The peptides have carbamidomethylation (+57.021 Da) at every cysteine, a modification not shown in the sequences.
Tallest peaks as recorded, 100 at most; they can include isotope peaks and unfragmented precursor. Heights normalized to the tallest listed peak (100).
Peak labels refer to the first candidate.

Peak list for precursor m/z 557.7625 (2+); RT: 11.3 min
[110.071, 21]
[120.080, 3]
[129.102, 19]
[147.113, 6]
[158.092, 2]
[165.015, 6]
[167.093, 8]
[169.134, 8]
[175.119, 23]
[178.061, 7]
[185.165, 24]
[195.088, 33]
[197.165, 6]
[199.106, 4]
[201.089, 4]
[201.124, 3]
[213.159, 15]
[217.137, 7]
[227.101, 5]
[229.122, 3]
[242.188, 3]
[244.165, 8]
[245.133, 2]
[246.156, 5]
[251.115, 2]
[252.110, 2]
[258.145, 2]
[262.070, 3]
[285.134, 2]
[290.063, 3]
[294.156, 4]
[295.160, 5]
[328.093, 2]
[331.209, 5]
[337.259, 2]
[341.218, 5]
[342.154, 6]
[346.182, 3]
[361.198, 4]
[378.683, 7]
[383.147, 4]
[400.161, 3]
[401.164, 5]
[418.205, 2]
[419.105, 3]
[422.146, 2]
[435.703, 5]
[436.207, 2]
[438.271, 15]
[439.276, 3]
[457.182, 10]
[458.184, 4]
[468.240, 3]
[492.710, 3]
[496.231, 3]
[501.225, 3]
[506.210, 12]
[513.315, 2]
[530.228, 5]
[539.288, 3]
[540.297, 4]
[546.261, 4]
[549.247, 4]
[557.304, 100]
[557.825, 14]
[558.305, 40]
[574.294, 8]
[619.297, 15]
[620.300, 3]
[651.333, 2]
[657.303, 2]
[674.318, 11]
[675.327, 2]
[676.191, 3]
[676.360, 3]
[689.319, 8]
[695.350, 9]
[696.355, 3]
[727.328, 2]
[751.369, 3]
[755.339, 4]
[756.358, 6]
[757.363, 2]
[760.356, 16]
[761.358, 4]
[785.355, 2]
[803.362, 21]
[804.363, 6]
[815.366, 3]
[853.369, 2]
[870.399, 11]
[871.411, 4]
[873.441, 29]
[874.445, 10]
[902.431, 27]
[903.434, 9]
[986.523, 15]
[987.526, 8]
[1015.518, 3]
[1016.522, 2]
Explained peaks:
175.119 y1 +R
346.182 y3 +GN
506.210 y4 +C
619.297 y5 +L
756.358 y6 +H
378.683 y6²⁺
870.399 y7 +N
435.703 y7²⁺
501.225 y8²⁺ +M
245.133 b2 +LM
496.231 b4 +NH
158.092 y1-NH3
853.369 y7-NH3
492.710 y8-NH3²⁺
342.154 b3-NH3
217.137 a2
468.240 a4
549.247 prec-NH3²⁺
383.147 int MNH
110.071 immonium H
436.207 y7²⁺ M+1
620.300 y5 M+1
757.363 y6 M+1
Call: LMNHLCGNR - almost certain
Molecular formula: C44H75N17O13S2
Calculated mass: 1113.5172 Da
Precursor error: -6.0 ppm
Intensity explained: 19%
Backbone bonds with an ion: 7 of 8
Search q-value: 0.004
Observed mass: 1113.510 Da
Peptide ends: one end was not made by the enzyme

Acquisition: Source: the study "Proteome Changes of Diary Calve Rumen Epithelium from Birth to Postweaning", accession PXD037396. The specimen is from Bos taurus. Recorded for this sample: strain: Holstein; material: rumen epithelium. The proteins had been digested by trypsin. Run on Q Exactive HF, fragmented with HCD.